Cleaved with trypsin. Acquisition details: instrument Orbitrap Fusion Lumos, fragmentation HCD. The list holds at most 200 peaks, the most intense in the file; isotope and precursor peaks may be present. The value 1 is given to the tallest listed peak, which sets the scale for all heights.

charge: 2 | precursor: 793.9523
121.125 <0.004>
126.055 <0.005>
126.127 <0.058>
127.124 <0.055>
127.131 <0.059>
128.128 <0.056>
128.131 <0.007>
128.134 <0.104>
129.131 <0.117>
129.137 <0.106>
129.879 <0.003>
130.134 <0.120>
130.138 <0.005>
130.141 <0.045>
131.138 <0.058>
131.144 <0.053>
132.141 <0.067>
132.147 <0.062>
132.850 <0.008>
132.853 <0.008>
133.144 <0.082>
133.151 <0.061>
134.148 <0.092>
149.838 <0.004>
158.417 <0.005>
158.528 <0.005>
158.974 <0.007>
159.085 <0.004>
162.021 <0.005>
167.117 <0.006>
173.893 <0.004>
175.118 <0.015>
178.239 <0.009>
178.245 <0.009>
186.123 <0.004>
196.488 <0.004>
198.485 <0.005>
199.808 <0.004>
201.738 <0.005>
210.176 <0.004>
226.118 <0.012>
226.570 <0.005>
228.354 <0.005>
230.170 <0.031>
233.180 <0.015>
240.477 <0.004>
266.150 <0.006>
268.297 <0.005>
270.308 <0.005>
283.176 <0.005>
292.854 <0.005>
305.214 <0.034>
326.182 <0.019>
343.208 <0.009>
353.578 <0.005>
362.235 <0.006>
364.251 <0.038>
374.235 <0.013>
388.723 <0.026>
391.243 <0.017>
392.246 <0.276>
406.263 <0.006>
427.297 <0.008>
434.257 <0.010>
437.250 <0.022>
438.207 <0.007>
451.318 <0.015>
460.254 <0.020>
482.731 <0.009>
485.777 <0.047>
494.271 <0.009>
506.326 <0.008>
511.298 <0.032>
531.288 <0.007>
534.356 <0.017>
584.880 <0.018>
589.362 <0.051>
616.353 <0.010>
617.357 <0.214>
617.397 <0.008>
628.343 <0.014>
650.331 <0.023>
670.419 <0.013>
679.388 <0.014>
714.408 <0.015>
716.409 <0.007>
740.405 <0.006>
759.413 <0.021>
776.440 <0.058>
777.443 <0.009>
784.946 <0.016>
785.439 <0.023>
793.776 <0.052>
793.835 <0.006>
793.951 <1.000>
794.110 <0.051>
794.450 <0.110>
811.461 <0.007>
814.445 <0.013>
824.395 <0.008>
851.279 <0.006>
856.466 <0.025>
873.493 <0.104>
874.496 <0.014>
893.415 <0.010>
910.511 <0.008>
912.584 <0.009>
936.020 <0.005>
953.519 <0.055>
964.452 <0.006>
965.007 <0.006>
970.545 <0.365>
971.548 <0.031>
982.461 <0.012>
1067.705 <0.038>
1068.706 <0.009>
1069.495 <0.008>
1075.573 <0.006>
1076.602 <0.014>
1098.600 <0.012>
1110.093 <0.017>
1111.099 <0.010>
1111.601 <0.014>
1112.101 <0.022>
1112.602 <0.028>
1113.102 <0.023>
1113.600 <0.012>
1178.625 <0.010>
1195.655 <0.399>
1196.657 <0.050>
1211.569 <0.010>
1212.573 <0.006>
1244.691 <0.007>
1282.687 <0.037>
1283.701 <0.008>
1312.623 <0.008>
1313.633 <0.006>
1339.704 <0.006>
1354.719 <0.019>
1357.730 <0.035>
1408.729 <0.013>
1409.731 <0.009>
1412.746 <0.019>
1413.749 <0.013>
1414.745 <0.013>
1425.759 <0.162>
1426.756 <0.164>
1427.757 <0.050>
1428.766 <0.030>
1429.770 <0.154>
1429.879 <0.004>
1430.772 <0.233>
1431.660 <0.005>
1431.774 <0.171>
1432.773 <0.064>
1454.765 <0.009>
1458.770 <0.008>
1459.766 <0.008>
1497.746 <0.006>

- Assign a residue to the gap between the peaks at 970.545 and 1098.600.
  The gap is 128.055, which matches glutamine (Q), residue mass 128.059.

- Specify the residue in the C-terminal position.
  R, that is, arginine.

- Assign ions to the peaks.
  126.127 → reporter ion
127.124 → reporter ion
127.131 → reporter ion
128.128 → reporter ion
128.131 → reporter ion
128.134 → reporter ion
129.131 → reporter ion
129.137 → reporter ion
130.134 → reporter ion
130.138 → reporter ion
130.141 → reporter ion
131.138 → reporter ion
131.144 → reporter ion
132.141 → reporter ion
132.147 → reporter ion
133.144 → reporter ion
133.151 → reporter ion
134.148 → reporter ion
175.118 → y1
226.118 → internal-PQ
266.150 → internal-PPA
305.214 → tag ion
326.182 → y3-NH3
343.208 → y3
364.251 → a1
388.723 → y8++
392.246 → b1
437.250 → y9++
460.254 → internal-PPPPA
485.777 → y10++
494.271 → y5-NH3
511.298 → y5
531.288 → internal-PPPAPA
589.362 → a3
617.357 → b3
679.388 → y7
714.408 → b4
759.413 → y8-NH3
776.440 → y8
777.443 → y8 isotope
784.946 → precursor-H2O++
785.439 → precursor-NH3++
793.951 → precursor++
794.450 → precursor++ isotope
811.461 → b5
856.466 → y9-NH3
873.493 → y9
874.496 → y9 isotope
953.519 → y10-NH3
970.545 → y10
971.548 → y10 isotope
1076.602 → b8
1098.600 → y11
1178.625 → y12-NH3
1195.655 → y12
1196.657 → y12 isotope
1244.691 → b10

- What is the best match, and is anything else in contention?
  (+304.21)-SPQPPPPAPAPAR
Confidence: confident, 99%

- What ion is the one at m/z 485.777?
  m/z 485.777 is y10++: the last 10 residues (PPPPAPAPAR), charge 2+.

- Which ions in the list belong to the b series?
  b1, b3, b4, b5, b8 and b10.

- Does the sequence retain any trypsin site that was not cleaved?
  No missed cleavages.